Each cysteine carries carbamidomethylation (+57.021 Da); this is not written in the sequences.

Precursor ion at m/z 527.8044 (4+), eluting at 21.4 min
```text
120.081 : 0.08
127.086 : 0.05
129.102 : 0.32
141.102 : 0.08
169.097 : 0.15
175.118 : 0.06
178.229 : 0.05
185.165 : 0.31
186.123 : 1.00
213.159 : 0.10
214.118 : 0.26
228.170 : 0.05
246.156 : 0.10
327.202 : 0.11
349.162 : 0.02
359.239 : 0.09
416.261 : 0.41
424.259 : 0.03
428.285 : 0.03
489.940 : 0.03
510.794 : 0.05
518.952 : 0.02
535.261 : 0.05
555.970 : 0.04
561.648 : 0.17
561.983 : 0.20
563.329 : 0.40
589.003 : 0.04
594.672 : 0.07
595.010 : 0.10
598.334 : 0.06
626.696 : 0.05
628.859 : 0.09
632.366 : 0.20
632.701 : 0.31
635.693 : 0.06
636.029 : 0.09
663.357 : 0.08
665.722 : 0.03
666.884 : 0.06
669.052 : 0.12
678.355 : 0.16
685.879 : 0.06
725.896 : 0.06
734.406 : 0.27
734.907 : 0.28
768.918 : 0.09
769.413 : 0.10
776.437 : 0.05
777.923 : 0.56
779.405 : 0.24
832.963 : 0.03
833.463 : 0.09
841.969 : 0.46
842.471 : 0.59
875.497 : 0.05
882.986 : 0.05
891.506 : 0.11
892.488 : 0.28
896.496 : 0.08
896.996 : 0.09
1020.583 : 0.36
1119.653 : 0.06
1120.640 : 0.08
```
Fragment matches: 186.123: a2, 842.471: y15++ isotope, 777.923: y14++, 841.969: y15++, 416.261: y4, 563.329: y5, 1020.583: y9, 185.165: int. VL-CO, 632.701: y17+++ isotope, 892.488: y8, 734.907: y13++ isotope, 734.406: y13++, 214.118: b2, 779.405: y7, 561.983: y15+++ isotope, 632.366: y17+++, 561.648: y15+++, 678.355: y6, 891.506: y16++, 327.202: b3, 769.413: y14-NH3++, 595.010: y16+++ isotope, 246.156: y2, 213.159: int. VL, 768.918: y14-H2O++, 628.859: y11++, 833.463: y15-NH3++, 359.239: y3, 120.081: Imm-F, 594.672: y16+++, 725.896: y13-NH3++, 175.118: y1, 685.879: y12++, 1119.653: y10, 228.170: int. VK, 510.794: y9++, 882.986: y16-NH3++, 489.940: y13+++, 832.963: y15-H2O++, 428.285: int. LVKS, 518.952: y14+++, 349.162: int. PNH
Shortlist:
1. NVLVKSPNHVKITDFGLAR (99%)
Chemical formula: C95H158N28O26; Calculated monoisotopic mass: 2107.1902 Da; Error: -0.8 ppm; Explained intensity: 83%; Backbone bonds with an ion: 17 of 18; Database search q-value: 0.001; Precursor neutral mass: 2107.188 Da

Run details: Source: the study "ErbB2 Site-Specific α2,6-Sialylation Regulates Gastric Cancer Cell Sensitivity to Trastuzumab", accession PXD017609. Derived from Homo sapiens. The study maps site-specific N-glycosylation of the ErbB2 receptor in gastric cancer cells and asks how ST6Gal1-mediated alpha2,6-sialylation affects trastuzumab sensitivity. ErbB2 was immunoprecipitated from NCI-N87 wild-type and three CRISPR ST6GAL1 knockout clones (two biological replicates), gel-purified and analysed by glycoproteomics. The peptides result from digestion with trypsin. For these measurements the instrument was Orbitrap Fusion and fragmentation was done by HCD.